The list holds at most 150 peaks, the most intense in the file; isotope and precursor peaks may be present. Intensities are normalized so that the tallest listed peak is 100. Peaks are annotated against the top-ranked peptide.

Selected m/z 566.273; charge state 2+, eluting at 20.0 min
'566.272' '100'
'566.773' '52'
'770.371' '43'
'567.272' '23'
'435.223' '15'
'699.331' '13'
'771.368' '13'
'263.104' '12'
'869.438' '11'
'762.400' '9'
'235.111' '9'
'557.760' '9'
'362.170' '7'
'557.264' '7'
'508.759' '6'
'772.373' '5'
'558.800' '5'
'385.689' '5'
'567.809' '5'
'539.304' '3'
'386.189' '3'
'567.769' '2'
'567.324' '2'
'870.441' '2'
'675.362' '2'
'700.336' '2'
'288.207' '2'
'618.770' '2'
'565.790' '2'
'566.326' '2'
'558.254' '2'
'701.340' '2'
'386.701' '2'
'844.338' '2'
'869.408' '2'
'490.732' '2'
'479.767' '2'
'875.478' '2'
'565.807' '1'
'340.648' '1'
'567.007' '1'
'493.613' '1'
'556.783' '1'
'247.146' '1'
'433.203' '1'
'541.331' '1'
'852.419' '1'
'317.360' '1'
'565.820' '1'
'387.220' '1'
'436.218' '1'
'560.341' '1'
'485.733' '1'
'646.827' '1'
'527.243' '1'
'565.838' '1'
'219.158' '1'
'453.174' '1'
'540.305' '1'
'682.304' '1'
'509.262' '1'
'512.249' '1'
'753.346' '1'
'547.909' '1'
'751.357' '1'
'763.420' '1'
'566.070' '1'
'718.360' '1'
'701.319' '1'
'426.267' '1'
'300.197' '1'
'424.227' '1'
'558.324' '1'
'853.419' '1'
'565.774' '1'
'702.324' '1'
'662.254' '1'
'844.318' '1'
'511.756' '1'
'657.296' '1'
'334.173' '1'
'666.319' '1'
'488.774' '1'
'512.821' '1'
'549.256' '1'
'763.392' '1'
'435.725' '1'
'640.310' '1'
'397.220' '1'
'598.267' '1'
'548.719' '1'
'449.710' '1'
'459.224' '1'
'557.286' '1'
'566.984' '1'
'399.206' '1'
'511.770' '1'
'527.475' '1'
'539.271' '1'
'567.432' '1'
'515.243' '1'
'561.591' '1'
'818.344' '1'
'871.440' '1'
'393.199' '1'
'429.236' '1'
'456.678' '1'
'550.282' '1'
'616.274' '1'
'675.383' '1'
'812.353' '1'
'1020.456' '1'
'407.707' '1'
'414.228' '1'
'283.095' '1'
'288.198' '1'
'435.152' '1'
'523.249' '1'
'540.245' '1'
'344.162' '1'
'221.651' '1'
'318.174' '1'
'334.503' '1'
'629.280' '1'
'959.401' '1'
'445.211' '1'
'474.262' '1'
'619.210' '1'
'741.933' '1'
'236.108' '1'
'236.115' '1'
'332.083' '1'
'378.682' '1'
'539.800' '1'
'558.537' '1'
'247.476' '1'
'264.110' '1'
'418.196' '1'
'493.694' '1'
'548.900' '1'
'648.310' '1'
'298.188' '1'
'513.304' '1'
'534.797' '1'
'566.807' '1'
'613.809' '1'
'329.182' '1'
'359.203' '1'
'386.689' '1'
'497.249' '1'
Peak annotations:
539.304 y4
699.331 y5
770.371 y6
385.689 y6^2
869.438 y7
435.223 y7^2
508.759 y8^2
263.104 b2
362.170 b3
433.203 b4
844.338 b7
682.304 y5-NH3
753.346 y6-NH3
852.419 y7-NH3
344.162 b3-H2O
334.173 a3
557.264 precursor-H2O^2
557.760 precursor-NH3^2
566.272 precursor^2
247.146 internal FV
386.189 y6^2 13C
386.689 y6^2 13C2
435.725 y7^2 13C
509.262 y8^2 13C
540.305 y4 13C
566.773 precursor^2 13C
700.336 y5 13C
701.340 y5 13C2
771.368 y6 13C
772.373 y6 13C2
853.419 y7-NH3 13C
870.441 y7 13C
871.440 y7 13C2
Call: DFVAC[Carbamidomethyl]NHLR [99%]
Calculated mass: 1130.5291 Da; Matched intensity: 66%; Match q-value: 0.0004; Observed mass: 1130.531 Da

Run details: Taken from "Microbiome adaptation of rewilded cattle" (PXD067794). Sample species: Bos taurus. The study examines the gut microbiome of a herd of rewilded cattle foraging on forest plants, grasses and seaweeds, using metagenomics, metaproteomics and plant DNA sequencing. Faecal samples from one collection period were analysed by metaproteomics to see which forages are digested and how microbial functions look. The protease used was trypsin. Spectra were acquired on timsTOF Pro.